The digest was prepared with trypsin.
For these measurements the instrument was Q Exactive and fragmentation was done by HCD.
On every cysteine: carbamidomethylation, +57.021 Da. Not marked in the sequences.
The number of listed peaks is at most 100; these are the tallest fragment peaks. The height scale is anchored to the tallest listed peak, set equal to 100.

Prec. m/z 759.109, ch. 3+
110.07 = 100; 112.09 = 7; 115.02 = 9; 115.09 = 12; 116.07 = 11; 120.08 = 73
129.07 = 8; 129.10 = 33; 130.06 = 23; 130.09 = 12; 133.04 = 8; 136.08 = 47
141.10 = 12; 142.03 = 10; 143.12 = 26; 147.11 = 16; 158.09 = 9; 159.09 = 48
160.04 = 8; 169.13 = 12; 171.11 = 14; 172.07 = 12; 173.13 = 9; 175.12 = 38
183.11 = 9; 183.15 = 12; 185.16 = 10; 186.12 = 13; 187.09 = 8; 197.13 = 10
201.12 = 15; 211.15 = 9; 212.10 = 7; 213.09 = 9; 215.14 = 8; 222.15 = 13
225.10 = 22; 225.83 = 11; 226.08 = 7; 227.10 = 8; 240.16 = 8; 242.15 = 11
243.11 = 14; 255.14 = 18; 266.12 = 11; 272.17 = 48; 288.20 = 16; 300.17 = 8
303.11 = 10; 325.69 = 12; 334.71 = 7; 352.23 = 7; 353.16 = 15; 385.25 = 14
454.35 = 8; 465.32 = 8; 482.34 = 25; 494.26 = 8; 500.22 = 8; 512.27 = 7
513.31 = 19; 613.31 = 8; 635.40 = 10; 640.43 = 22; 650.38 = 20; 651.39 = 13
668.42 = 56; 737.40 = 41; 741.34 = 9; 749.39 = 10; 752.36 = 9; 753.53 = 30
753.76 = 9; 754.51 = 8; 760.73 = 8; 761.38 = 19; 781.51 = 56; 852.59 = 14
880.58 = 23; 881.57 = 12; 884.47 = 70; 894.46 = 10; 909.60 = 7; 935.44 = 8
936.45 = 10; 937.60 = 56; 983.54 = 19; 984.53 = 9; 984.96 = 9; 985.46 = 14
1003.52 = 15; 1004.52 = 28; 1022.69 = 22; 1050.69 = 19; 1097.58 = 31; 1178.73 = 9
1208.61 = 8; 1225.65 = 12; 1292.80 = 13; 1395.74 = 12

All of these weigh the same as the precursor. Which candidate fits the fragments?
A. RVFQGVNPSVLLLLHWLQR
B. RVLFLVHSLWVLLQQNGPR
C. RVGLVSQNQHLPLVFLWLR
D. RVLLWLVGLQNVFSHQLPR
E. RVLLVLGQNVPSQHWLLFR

D - RVLLWLVGLQNVFSHQLPR.

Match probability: 99%
Annotated peaks:
mz,ion
110.07,Imm-H
120.08,b2-NH3²⁺
884.47,y7
668.42,b5
937.60,b8
781.51,b6
272.17,y2
159.09,Imm-W
737.40,y6
175.12,y1
1097.58,y9
143.12,GL-CO internal
482.34,b4
880.58,b7
1022.69,a9
225.10,SH internal
640.43,a5
650.38,y5
983.54,y8
513.31,y4
1050.69,b9
255.14,y2-NH3
353.16,SHQ internal
385.25,y3
171.11,GL internal
243.11,QN internal
1292.80,b11
651.39,b5-NH3
1225.65,y10
1395.74,y12
325.69,y5²⁺
242.15,LQ internal
266.12,HQ internal
158.09,y1-NH3
1178.73,b10
500.22,FSHQ internal
465.32,b4-NH3
1208.61,y10-NH3
454.35,a4
300.17,LW internal
352.23,b3-NH3
334.71,b5²⁺
909.60,a8
112.09,Imm-R-NH3